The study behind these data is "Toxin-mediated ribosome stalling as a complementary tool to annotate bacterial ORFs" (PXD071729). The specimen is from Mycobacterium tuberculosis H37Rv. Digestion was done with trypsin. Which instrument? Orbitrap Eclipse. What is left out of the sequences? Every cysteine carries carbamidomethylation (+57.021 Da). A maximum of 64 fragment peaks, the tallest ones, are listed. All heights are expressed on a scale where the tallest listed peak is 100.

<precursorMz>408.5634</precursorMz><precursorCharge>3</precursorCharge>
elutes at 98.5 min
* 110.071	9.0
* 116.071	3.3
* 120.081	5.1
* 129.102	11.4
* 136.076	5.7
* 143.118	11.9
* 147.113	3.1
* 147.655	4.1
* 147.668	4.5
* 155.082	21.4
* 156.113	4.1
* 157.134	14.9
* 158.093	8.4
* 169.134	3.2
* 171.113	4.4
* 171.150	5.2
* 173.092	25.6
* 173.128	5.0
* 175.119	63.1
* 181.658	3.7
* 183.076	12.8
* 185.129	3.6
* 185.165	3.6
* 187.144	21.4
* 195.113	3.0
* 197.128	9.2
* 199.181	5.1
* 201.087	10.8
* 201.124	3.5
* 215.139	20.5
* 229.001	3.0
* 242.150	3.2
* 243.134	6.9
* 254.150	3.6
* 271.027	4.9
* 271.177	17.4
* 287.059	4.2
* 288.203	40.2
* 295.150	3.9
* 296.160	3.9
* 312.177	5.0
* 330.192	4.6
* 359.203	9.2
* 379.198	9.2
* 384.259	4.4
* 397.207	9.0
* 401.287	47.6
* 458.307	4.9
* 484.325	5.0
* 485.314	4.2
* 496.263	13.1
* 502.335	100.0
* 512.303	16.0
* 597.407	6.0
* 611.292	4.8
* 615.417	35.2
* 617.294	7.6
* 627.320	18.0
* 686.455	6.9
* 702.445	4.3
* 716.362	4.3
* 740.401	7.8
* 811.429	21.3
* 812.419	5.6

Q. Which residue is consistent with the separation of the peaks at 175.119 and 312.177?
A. Peak-to-peak difference 137.058; matches histidine (H), residue mass 137.059.

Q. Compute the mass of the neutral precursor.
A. Result 1222.668 Da; calc: (m/z − 1.00728) × 3.

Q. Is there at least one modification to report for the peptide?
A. No, nothing to report.

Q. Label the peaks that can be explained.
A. immonium H at 110.07; y1-NH3 at 158.09; y1 at 175.12; a2 at 215.14; internal AVA at 242.15; b2 at 243.13; y2-NH3 at 295.15; b3-H2O at 296.16; y2 at 312.18; y5 at 627.32; y6 at 740.40; y7 at 811.43

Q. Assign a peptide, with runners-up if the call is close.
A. IEAVAIDTVHR, 99%
Further peaks fit a co-eluting peptide: EALTLLR, 2+, precursor 408.25. Ions: b2 at 201.09; y2 at 288.20; y3 at 401.29; y4 at 502.34; y5 at 615.42; y6 at 686.46